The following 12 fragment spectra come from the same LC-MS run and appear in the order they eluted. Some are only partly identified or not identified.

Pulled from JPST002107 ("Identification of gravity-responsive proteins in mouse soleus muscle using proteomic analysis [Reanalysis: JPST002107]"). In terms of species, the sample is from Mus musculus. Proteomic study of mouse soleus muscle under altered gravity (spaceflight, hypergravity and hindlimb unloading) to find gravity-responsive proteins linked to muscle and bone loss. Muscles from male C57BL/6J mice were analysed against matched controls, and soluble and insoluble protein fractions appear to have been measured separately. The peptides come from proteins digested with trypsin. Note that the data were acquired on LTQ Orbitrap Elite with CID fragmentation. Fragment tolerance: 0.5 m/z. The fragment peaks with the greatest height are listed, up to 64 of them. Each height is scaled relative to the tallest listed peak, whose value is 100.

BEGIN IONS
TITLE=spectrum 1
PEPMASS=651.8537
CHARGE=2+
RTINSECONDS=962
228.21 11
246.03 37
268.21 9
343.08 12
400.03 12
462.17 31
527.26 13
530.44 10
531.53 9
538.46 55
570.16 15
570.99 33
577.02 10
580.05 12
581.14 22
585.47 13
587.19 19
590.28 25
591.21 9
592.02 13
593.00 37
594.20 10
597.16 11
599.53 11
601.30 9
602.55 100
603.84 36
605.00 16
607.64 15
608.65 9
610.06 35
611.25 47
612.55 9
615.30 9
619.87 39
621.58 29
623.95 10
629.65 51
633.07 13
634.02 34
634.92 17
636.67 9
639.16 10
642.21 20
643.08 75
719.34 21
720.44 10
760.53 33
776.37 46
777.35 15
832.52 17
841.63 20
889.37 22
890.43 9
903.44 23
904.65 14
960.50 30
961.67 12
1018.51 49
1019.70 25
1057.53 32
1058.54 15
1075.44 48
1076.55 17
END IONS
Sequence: VKDALE(cam)KSEAR
Chance of being right: 60%
Lower-ranked matches: VKDALEK(cam)SEAR - 15%
Labelled peaks for the first candidate: 228.21 [b2], 246.03 [y2], 343.08 [b3], 462.17 [y4], 527.26 [b5], 538.46 [y9(2+)], 590.28 [y5], 591.21 [y5 isotope], 602.55 [y10(2+)], 643.08 [precursor-18(2+)], 776.37 [y6], 777.35 [y6 isotope], 889.37 [y7], 890.43 [y7 isotope], 960.50 [y8], 961.67 [y8 isotope], 1057.53 [b9], 1058.54 [b9 isotope], 1075.44 [y9], 1076.55 [y9 isotope]

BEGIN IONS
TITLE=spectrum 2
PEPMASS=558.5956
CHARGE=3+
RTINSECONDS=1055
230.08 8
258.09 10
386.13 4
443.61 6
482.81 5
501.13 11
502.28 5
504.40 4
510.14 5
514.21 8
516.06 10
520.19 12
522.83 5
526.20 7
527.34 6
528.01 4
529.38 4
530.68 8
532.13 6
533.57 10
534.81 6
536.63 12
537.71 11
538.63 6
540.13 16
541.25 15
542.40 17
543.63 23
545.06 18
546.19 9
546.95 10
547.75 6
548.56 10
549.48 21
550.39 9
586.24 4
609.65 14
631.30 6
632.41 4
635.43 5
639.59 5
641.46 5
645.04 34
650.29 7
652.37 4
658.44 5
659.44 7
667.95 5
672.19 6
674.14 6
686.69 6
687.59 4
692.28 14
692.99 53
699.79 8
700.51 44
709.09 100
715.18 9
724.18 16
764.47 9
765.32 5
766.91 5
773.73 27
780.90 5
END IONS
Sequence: (cam)-AEQAEAEQKQAEER
Chance of being right: 30%
Lower-ranked matches: AE(cam)QAEAEQKQAEER - 10%
Labelled peaks for the first candidate: 230.08 [a2], 258.09 [b2], 386.13 [b3], 516.06 [y13(3+)], 545.06 [y9(2+)], 586.24 [b5], 609.65 [y10(2+)], 645.04 [y11(2+)], 709.09 [y12(2+)], 773.73 [y13(2+)]

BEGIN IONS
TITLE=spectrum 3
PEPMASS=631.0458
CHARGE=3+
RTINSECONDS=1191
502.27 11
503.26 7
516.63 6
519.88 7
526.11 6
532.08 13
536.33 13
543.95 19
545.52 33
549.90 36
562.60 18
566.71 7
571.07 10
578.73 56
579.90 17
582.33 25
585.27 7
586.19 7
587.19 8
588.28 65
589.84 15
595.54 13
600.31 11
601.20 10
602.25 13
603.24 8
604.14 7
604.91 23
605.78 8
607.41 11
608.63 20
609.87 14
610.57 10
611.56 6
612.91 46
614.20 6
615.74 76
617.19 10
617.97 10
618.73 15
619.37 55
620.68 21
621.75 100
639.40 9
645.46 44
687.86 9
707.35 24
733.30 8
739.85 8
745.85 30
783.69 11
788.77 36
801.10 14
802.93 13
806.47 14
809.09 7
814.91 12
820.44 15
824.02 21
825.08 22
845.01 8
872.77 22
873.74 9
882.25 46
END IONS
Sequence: KDAPVKKPAGPSISKPAAK selected as M+1
Chance of being right: 25%
Lower-ranked matches: n/a
Labelled peaks: 545.52 [b11(2+)], 549.90 [y17(3+)], 562.60 [y12(2+)], 588.28 [y18(3+)], 639.40 [b6], 645.46 [b13(2+)], 788.77 [y16(2+)], 824.02 [y17(2+)], 872.77 [b18(2+) or y18-18(2+)]

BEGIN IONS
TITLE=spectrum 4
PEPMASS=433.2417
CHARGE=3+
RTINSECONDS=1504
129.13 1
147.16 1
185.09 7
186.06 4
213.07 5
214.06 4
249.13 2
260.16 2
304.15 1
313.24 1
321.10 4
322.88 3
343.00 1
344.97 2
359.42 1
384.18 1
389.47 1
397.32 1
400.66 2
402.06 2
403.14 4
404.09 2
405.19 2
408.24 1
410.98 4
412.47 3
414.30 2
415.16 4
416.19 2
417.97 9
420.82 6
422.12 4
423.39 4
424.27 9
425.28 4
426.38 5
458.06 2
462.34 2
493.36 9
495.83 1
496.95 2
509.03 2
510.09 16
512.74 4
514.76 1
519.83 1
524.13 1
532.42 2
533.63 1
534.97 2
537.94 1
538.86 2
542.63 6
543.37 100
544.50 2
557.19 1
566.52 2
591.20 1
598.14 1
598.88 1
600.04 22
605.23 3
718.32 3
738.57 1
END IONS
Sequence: VLGNPKNE(cam)ELK
Chance of being right: 30%
Lower-ranked matches: VLGNPK(cam)NEELK - 25%; VLGNPKNEE(cam)LK - 20%
Labelled peaks for the first candidate: 185.09 [a2], 213.07 [b2], 543.37 [y9(2+)], 600.04 [y10(2+)]

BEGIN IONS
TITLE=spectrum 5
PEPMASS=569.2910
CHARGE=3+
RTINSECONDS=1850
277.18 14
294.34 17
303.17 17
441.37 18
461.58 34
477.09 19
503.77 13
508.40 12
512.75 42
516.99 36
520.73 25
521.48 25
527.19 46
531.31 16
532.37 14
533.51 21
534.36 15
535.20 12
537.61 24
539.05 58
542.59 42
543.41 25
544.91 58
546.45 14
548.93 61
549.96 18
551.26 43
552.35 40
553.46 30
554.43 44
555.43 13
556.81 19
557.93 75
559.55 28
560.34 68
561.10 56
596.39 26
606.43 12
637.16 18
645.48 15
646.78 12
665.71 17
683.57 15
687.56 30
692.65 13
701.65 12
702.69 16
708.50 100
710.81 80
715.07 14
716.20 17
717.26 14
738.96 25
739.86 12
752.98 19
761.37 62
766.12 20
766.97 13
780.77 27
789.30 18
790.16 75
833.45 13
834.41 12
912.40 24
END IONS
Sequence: K(cam)TFTAWC(cam)NSHLRK
Chance of being right: 40%
Lower-ranked matches: (cam)-KTFTAWC(cam)NSHLRK - 20%
Labelled peaks for the first candidate: 303.17 [y2], 551.26 [y8(2+)], 606.43 [b5], 710.81 [y11(2+)], 761.37 [y12(2+)]

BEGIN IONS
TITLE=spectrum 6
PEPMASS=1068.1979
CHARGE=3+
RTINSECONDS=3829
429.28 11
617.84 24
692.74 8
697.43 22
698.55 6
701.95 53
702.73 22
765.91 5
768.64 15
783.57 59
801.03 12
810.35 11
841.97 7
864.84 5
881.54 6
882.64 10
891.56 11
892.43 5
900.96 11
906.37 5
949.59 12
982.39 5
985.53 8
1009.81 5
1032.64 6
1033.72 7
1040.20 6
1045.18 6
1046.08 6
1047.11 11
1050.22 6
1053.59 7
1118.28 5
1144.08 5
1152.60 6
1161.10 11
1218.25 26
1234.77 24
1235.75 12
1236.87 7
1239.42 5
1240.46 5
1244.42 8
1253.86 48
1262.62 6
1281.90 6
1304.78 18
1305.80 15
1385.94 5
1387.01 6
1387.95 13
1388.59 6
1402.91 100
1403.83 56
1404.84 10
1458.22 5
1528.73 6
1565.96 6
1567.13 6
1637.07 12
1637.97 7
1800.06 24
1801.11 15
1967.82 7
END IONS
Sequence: FSASSTVSSHITVSSSAYPAPQQLAGPNPGQK selected as M+1
Chance of being right: 85%
Lower-ranked matches: n/a
Monoisotopic mass: 3200.5738 Da; Backbone bonds with an ion: 11 of 31
Labelled peaks: 429.28 [y4], 617.84 [y12(2+)], 697.43 [y7], 698.55 [y7 isotope], 701.95 [y14(2+)], 768.64 [y8], 881.54 [y9], 891.56 [b18-18(2+)], 906.37 [y18(2+)], 1009.81 [y10], 1161.10 [b23(2+)], 1234.77 [y12], 1235.75 [y12 isotope], 1244.42 [b25-18(2+)], 1281.90 [b26(2+)], 1304.78 [b13], 1385.94 [y14-17], 1402.91 [y14], 1403.83 [y14 isotope], 1528.73 [b31(2+)], 1637.07 [y16 or b17], 1800.06 [b18], 1801.11 [b18 isotope]

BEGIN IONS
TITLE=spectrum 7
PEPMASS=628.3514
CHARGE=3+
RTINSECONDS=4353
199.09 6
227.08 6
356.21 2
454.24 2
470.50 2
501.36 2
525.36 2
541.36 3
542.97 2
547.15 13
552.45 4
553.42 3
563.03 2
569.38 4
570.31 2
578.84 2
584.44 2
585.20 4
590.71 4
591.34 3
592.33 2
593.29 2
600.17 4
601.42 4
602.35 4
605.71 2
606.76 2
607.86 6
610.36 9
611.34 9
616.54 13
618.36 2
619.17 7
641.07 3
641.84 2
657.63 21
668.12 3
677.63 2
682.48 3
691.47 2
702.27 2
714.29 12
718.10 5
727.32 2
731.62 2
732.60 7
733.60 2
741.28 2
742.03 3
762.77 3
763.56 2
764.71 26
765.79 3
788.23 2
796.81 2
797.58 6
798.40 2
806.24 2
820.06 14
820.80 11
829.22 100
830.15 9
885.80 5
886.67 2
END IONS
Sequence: LLETIDQLHLEFAK(cam)R
Chance of being right: 50%
Lower-ranked matches: LLETIDQLH(cam)LEFAKR - 15%
Labelled peaks for the first candidate: 199.09 [a2], 227.08 [b2], 547.15 [y13-18(3+)], 657.63 [y10(2+)], 714.29 [y11(2+)], 764.71 [y12(2+)], 829.22 [y13(2+)]

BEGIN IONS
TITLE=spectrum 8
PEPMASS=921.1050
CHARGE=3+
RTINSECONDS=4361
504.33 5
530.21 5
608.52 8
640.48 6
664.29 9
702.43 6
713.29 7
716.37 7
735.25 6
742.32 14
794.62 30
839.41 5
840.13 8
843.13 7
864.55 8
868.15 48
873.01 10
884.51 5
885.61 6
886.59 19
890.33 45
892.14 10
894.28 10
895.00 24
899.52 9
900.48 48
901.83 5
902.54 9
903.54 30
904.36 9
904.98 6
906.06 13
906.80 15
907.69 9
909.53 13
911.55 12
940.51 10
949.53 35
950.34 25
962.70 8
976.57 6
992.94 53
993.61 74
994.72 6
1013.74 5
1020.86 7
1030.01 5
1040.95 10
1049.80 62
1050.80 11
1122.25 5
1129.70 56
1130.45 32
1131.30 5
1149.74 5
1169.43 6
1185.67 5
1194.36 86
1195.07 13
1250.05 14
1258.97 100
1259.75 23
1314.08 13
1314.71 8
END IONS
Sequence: (cam)-STEEC(cam)LSYFGVSETTGLTPDQVKR
Chance of being right: 50%
Lower-ranked matches: STE(cam)EC(cam)LSYFGVSETTGLTPDQVKR - 15%; STEE(cam)C(cam)LSYFGVSETTGLTPDQVKR - 5%
Labelled peaks for the first candidate: 504.33 [b4], 608.52 [y11(2+)], 664.29 [b5], 716.37 [y13(2+)], 742.32 [y6], 794.62 [y15(2+)], 868.15 [y16(2+)], 894.28 [b16-18(2+)], 903.54 [b16(2+)], 940.51 [y17-18(2+)], 949.53 [y17(2+)], 992.94 [y18(2+)], 1013.74 [y9], 1049.80 [y19(2+)], 1129.70 [y20(2+)], 1194.36 [y21(2+)], 1258.97 [y22(2+)]

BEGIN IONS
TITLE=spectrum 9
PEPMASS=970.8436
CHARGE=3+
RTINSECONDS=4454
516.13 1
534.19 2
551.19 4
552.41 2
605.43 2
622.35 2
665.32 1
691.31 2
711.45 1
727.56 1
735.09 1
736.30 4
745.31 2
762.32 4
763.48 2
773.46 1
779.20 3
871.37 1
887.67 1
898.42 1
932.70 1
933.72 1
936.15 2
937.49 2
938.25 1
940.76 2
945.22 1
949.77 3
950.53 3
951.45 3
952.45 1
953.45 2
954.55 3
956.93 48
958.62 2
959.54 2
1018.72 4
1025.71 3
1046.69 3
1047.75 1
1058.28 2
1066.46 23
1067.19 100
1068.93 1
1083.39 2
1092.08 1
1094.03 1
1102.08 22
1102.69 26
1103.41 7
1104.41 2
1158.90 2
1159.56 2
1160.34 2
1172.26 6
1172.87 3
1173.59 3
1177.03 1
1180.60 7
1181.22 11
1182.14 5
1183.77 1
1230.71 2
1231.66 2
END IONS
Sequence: YSSNVR(cit)APPPVAYNPIHSPSYPLAAIK
Chance of being right: 40%
Lower-ranked matches: n/a
Labelled peaks: 534.19 [b5-17], 551.19 [b5], 762.32 [b7-17], 763.48 [b7-17 isotope], 779.20 [b7], 1046.69 [y10], 1047.75 [y10 isotope], 1066.46 [y20(2+)], 1102.08 [y21(2+)], 1180.60 [y22(2+)]

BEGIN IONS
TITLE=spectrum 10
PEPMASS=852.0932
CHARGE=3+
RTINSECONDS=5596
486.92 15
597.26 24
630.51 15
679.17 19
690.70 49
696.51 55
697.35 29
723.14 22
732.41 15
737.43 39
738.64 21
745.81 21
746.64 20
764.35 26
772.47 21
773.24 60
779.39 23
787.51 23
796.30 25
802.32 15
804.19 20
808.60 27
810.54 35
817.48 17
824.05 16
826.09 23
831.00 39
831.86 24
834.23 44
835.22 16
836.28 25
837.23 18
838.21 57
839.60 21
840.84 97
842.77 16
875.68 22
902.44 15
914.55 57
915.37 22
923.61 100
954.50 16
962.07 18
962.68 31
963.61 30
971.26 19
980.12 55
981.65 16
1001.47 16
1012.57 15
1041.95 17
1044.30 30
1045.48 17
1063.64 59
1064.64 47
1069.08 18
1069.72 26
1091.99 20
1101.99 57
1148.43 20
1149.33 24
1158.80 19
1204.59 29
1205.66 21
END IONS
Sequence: EK(cm)SEFKLELDDVTSNMEQIIK
Chance of being right: 30%
Lower-ranked matches: EKSEFK(cm)LELDDVTSNMEQIIK - 25%
Labelled peaks for the first candidate: 679.17 [b5], 840.84 [b14(2+)], 902.44 [b7-18], 962.68 [y8], 1063.64 [y9], 1064.64 [y9 isotope], 1148.43 [b19(2+)]

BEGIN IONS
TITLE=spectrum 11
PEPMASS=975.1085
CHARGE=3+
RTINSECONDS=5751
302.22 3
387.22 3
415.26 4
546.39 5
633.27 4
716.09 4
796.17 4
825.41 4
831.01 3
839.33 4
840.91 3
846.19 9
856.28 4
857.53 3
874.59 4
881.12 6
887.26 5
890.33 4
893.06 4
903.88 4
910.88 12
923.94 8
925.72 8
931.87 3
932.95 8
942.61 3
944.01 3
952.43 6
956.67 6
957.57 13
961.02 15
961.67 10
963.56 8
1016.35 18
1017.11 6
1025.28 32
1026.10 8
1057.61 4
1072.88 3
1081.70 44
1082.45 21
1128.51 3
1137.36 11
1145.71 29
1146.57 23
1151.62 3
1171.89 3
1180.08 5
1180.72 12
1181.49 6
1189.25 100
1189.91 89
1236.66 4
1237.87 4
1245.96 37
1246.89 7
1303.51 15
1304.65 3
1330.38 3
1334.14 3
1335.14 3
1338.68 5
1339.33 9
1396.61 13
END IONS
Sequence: MDADLSQLQTEVEEAVQEC(cam)RNAEEK selected as M+1
Chance of being right: 85%
Lower-ranked matches: n/a
Monoisotopic mass: 2921.3019 Da; Backbone bonds with an ion: 11 of 24
Labelled peaks: 387.22 [y3-18], 546.39 [b5], 633.27 [b6], 846.19 [y14(2+)], 874.59 [b8], 910.88 [y15(2+)], 961.02 [y16(2+)], 1016.35 [y17-18(2+) or y17-17(2+)], 1025.28 [y17(2+)], 1081.70 [y18(2+)], 1145.71 [y19(2+)], 1189.25 [y20(2+)], 1245.96 [y21(2+)], 1303.51 [y22(2+)], 1338.68 [y23(2+)], 1396.61 [y24(2+)]

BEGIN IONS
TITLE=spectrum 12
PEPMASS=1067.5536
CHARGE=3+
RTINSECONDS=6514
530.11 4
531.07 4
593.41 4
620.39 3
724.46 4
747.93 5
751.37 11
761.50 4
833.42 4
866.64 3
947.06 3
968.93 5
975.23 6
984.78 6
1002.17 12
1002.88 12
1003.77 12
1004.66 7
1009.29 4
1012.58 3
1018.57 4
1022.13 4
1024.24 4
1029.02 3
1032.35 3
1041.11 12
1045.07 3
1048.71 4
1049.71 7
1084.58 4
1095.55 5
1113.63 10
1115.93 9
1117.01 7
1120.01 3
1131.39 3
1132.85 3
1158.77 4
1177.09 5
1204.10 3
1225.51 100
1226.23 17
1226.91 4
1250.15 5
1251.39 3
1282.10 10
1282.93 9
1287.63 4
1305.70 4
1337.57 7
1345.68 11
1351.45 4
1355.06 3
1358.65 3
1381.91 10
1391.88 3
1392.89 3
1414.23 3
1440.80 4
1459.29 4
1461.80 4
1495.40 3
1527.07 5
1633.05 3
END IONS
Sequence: no reliable match